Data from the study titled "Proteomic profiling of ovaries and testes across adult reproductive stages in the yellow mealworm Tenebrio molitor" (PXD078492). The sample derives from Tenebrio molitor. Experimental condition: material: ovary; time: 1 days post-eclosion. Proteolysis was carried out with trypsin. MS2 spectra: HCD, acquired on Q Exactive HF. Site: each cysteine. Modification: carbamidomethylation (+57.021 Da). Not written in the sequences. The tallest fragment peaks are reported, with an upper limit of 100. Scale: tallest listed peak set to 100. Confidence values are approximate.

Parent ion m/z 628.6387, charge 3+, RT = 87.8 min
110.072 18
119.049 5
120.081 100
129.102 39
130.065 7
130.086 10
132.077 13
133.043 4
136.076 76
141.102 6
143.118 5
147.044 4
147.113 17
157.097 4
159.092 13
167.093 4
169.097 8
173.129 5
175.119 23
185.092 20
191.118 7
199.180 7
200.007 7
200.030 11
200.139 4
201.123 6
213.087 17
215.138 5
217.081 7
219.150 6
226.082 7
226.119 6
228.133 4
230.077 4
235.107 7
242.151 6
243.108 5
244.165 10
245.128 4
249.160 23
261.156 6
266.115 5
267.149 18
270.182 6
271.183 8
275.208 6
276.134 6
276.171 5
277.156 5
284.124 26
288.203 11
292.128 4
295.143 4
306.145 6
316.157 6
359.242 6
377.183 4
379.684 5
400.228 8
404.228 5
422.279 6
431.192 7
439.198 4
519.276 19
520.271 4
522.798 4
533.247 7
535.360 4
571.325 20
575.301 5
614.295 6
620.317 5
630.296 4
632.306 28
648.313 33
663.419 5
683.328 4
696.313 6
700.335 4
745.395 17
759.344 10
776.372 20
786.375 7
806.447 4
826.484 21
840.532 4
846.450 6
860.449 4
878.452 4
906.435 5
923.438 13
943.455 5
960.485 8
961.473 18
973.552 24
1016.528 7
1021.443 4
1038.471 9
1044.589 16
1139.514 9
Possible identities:
1) KCETLITDFQECALR (confident, 99%)
Modifications: only the fixed ones; Theoretical neutral mass: 1882.8917 Da; Mass error: +1.4 ppm; Protein match: Complex I-15 kDa (GEV33_004995, A0A8J6LM64); Position in protein: 49-63; Organism: Tenebrio molitor; Precursor neutral mass: 1882.894 Da; Residues the ladder does not order: K1-L5
Peak labels: 120.08 [imm F], 133.04 [imm C(cam)], 175.12 [y1], 288.20 [y2], 359.24 [y3], 379.68 [y6-H2O++], 519.28 [y4], 614.30 [b5-H2O], 630.30 [y5-H2O], 632.31 [b5], 648.31 [y5], 683.33 [b11++], 745.40 [b6], 759.34 [y6-NH3], 776.37 [y6], 846.45 [b7], 923.44 [y7], 943.46 [b8-H2O], 961.47 [b8], 1021.44 [y8-NH3], 1038.47 [y8], 1139.51 [y9]